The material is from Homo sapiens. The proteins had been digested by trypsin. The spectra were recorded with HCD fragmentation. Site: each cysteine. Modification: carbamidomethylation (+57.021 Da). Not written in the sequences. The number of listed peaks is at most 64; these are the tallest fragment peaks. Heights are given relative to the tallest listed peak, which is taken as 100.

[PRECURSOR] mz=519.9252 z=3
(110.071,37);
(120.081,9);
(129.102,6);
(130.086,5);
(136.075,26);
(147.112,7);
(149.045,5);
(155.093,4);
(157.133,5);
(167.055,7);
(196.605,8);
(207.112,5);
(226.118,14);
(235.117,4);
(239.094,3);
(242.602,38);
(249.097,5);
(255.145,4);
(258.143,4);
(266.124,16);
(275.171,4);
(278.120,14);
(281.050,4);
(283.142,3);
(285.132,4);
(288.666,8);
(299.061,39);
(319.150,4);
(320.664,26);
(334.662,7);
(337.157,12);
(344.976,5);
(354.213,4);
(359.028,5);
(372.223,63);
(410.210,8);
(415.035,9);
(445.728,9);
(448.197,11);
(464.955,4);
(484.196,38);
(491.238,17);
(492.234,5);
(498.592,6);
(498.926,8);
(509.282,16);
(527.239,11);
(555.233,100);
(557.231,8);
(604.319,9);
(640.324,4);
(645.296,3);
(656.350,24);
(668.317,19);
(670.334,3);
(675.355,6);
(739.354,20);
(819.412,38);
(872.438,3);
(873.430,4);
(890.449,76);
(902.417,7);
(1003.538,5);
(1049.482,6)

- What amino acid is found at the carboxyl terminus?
  Lysine (K)

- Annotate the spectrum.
  y1	147.11
y2	275.17
y3	372.22
y4	509.28
y4^2	255.15
y5	656.35
y6	819.41
y6^2	410.21
y7	890.45
y7^2	445.73
y8	1003.54
b2	266.12
b4	484.20
b4^2	242.60
b5	555.23
b5^2	278.12
b6	668.32
b6^2	334.66
b7	739.35
b8	902.42
b9	1049.48
y1-H2O	129.10
y1-NH3	130.09
y2-NH3	258.14
y3-H2O	354.21
y7-NH3	873.43
b2-NH3	249.10
b3-H2O	319.15
b5-CH4SO	491.24
b6-CH4SO	604.32
b7-CH4SO	675.36
a5	527.24
a6	640.32
precursor-CH4SO^3	498.59
PQ internal	226.12
HP internal	235.12
FH internal	285.13
YFH internal	448.20
imm(H)	110.07
imm(F)	120.08
imm(Y)	136.08
precursor-CH4SO^3 M+1	498.93

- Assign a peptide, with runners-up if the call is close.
  HQAM[Oxidation]AIAYFHPQK - 99%

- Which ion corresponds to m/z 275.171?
  The ion y2 gives the peak at m/z 275.171; it corresponds to the last 2 residues (QK), charge 1+.

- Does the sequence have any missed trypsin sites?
  None.

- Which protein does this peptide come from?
  tRNA (uracil-5-)-methyltransferase homolog A (TRMT2A, Q8IZ69), residues 324 to 336.

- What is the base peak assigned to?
  m/z 555.233 is labelled b5, which refers to the first 5 residues (HQAMA), charge 1+.